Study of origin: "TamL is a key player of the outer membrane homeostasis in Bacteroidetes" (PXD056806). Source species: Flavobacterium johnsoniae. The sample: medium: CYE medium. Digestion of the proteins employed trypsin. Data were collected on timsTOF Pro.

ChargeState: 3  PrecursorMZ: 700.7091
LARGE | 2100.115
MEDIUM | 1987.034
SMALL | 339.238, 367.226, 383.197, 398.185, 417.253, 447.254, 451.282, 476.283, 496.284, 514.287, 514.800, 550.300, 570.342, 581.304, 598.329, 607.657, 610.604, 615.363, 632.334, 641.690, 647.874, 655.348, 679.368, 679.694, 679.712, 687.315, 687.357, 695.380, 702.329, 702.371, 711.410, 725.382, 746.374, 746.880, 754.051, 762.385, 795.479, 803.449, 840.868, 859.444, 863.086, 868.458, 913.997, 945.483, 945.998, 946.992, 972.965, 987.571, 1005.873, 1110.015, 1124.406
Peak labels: 762.385 is y7; 859.444 is y8; 581.304 is y11 2+; 746.374 is y14 2+; 945.483 is y18 2+; 1987.034 is y19; 496.284 is b5; 687.357 is y13-NH3 2+; 725.382 is b15-NH3 2+; 2100.115 is prec; 746.880 is y14 2+ isotope
Peptide candidates:
* LPGVELTQTSSKPGAAM[+15.9949]QIR | fairly confident
Mods: oxidation on M17
Intensity explained: 62%
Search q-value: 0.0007
Protein's organism: Flavobacterium johnsoniae
Observed mass: 2099.105 Da